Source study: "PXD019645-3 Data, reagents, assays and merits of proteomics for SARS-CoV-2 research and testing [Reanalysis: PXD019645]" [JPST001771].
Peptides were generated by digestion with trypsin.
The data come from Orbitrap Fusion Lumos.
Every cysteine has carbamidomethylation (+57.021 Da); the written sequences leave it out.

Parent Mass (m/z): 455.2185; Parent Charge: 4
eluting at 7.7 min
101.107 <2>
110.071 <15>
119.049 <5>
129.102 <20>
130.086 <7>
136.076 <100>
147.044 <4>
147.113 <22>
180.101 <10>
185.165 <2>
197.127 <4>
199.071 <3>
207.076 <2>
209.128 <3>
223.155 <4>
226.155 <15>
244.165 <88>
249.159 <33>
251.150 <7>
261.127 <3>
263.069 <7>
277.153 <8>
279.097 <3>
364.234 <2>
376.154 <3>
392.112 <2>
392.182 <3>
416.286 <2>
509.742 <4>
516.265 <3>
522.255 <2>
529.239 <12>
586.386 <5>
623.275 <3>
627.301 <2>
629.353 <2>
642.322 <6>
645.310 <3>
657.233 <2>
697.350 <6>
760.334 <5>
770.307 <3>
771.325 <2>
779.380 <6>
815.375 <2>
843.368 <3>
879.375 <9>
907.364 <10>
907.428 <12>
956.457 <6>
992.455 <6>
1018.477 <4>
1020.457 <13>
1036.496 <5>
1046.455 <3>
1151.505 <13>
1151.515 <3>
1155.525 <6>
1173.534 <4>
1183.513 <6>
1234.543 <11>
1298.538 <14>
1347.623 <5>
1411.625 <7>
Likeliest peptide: YLM[Oxidation]DEGAHLHIYDPK
Confidence in the match: 98%
Formula: C82H120N20O25S; Error: -0.3 ppm; Bonds covered: 7 of 14; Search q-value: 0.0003; Precursor neutral mass: 1816.845 Da; Order not fixed by the main ion series: Y1-L2, M3-L9
Ions assigned: immonium Y at 136.076; y2 at 244.165; a2 at 249.159; y1 at 147.113; y1-H2O at 129.102; immonium H at 110.071; y2-H2O at 226.155; int. HIYD at 529.239; y3 2+ at 180.101; b2 at 277.153; int. HL at 251.150; int. M[Oxidation]D at 263.069; y1-NH3 at 130.086; b10 at 1183.513; a10 at 1155.525; int. HL-CO at 223.155; int. LM[Oxidation]D at 376.154; int. LM[Oxidation] at 261.127; int. IYD at 392.182; b9 at 1046.455; int. YD at 279.097; immonium K at 101.107; y4 at 522.255; int. M[Oxidation]DE at 392.112; int. LHI at 364.234